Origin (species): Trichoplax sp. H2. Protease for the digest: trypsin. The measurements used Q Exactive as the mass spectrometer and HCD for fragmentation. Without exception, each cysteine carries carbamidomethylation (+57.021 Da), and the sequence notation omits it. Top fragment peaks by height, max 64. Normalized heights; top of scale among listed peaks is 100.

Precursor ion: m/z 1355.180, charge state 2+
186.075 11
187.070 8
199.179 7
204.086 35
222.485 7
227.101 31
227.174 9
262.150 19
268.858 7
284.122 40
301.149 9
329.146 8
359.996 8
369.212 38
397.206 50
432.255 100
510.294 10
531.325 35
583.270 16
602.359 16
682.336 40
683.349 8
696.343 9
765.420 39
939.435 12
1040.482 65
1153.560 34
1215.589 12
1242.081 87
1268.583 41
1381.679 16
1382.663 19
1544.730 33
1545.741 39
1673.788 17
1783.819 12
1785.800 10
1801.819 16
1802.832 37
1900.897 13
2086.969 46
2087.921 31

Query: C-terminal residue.
Arginine, R.

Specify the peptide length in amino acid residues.
The peptide is 24 residues long.

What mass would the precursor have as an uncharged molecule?
By the relation M = (m/z − 1.00728) × 2, M is 2708.345 Da.

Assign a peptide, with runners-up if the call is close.
1) IIPEGIGEVQEYIDICDYAVGLSR | 99%

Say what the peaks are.
m/z 432.26: y4
m/z 1242.08: y22++
m/z 1040.48: y9
m/z 397.21: IPEG internal
m/z 2086.97: y18
m/z 1268.58: y11
m/z 682.34: y12-H2O++
m/z 284.12: PEG internal
m/z 1545.74: y13 13C
m/z 765.42: y7
m/z 531.33: y5
m/z 1153.56: y10
m/z 1544.73: y13
m/z 227.10: PE internal
m/z 262.15: y2
m/z 1673.79: y14
m/z 1801.82: y15
m/z 602.36: y6
m/z 583.27: PEGIGE internal
m/z 1381.68: y12
m/z 1900.90: y16
m/z 1783.82: y15-H2O
m/z 510.29: b5
m/z 227.17: b2
m/z 187.07: EG internal
m/z 199.18: a2

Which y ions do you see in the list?
y2, y4, y5, y6, y7, y9, y10, y11, y12, y13, y14, y15, y16, y18 and y22.